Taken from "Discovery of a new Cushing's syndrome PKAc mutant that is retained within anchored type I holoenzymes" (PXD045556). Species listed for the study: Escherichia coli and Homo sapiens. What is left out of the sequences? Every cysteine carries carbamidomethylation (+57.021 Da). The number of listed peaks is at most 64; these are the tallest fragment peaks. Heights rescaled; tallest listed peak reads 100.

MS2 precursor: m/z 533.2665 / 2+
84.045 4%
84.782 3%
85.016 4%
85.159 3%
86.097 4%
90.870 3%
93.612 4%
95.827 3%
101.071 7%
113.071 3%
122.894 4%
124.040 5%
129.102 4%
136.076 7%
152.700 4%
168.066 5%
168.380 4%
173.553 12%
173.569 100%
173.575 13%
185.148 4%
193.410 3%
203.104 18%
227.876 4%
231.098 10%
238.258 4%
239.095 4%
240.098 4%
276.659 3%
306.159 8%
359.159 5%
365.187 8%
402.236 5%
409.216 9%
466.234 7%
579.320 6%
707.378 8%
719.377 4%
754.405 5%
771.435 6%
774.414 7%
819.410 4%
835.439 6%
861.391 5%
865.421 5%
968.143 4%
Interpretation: TEQQLTAM[Oxidation]K, secure
Modifications: oxidation on M8
Formula: C43H76N12O17S
Mass error: +1.2 ppm
Explained intensity: 30%
Cleavages seen: 5 of 8
Observed mass: 1064.518 Da
Order not shown by the fragments: T1-E2, A7-K9
Peak annotations: 203.104 [a2] | 231.098 [b2] | 409.216 [y7-H2O^2+] | 365.187 [y3] | 707.378 [y6] | 466.234 [y4] | 101.071 [imm(Q)] | 835.439 [y7] | 579.320 [y5] | 771.435 [y7-CH4SO] | 402.236 [y4-CH4SO] | 359.159 [b3] | 84.045 [imm(E-H2O)] | 129.102 [y1-H2O] | 86.097 [imm(L/I)]